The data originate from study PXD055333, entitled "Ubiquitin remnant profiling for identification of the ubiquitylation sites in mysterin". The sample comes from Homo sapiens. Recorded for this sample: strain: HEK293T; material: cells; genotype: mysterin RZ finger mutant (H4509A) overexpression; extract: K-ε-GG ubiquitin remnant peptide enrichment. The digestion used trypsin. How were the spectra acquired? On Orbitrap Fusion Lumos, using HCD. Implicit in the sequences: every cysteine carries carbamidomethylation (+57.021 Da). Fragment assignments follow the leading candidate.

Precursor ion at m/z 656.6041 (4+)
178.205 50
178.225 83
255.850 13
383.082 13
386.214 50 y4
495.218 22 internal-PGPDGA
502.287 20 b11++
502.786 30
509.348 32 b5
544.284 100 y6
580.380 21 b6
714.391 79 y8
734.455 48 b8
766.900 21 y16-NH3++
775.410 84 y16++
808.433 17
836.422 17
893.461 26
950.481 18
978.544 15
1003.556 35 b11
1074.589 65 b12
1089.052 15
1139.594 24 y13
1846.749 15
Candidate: KGPLIAPGPDGAPAK(gg)GDGPVGLGTPGGR
ID confidence: 90%
Mods: a diglycine remnant of ubiquitin on K15; Molecular formula: C114H187N35O36; Calculated mass: 2622.3878 Da; Mass error: -0.2 ppm; Protein match: Sodium- and chloride-dependent creatine transporter 1 (SLC6A8, P48029); Residues: 19-46; Taxon: Homo sapiens; Neutral mass: 2622.387 Da; Order taken from the database: K1-I5, P7-G8, P9-G11, P13-K15, G16-V20, G21-L22, G23-T24, P25-R28